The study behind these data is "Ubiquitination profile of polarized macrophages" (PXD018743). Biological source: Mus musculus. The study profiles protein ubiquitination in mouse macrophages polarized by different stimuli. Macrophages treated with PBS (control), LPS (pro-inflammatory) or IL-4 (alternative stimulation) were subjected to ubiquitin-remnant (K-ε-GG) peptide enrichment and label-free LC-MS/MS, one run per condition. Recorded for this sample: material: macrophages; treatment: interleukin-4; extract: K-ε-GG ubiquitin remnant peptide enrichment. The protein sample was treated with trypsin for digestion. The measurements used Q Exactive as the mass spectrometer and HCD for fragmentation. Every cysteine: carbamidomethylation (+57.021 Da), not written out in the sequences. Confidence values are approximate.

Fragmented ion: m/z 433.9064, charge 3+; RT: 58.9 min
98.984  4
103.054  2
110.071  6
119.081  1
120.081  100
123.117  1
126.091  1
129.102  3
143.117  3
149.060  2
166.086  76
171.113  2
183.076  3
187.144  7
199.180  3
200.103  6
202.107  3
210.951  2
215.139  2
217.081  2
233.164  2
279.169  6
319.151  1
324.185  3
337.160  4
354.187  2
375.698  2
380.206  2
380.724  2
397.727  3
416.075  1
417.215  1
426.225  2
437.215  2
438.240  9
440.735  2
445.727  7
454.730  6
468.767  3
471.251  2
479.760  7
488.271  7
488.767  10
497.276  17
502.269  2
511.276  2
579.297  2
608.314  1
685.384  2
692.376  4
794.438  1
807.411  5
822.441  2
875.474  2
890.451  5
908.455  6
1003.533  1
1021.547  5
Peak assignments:
120.08: imm(F)
166.09: y1
445.73: b7-H2O 2+
187.14: int(TI-CO)
110.07: imm(H)
279.17: y2
908.46: b7
200.10: b2
454.73: b7 2+
807.41: b6
890.45: b7-H2O
1021.55: b8
337.16: b3
692.38: b5
183.08: b2-NH3
502.27: b8-H2O 2+
217.08: int(DT)
511.28: b8 2+
471.25: int(K[GG]LD)
215.14: int(TI)
380.21: int(HK[GG])
579.30: b4
319.15: b3-H2O
1003.53: b8-H2O
608.31: int(HK[GG]LD)
Candidate: AQHK[GG]LDTILF 99%
Modifications: a diglycine remnant of ubiquitin on K4 | Bond coverage: 8 of 9 | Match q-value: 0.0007 | Protein's organism: Mus musculus | Precursor neutral mass: 1298.697 Da | Stretches of unproven order: A1-Q2